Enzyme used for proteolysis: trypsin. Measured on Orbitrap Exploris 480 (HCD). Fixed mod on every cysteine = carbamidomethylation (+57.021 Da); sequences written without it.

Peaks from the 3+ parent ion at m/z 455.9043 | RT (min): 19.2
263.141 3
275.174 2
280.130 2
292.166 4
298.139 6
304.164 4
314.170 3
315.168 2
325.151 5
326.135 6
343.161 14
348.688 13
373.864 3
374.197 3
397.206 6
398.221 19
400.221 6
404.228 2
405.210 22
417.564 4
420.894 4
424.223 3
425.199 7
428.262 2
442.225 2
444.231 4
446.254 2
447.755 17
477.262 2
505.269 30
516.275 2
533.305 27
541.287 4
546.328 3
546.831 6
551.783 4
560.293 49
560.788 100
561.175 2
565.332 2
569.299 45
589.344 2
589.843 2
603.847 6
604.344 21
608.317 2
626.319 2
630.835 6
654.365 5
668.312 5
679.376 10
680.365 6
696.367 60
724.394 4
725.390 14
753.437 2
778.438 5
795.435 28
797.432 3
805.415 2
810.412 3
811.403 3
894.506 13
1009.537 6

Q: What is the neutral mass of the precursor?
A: From (m/z − 1.00728) × 3 we get 1364.691 Da.

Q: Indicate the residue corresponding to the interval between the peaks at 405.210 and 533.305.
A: Spacing 128.095 -> lysine (K), residue mass 128.095.

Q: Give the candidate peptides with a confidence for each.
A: DLQDVVYKTER
P(correct): 99%

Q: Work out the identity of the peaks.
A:
int VY 263.14
int YK 292.17
y2 304.16
int DVV 314.17
int QDV 343.16
y5 2+ 348.69
y6 2+ 398.22
y3 405.21
y10 3+ 417.56
y7 2+ 447.76
y8 2+ 505.27
y4-NH3 516.28
y4 533.31
y9-H2O 2+ 560.29
y9-NH3 2+ 560.79
y9 2+ 569.30
y5 696.37
y6 795.44
y7 894.51
y8 1009.54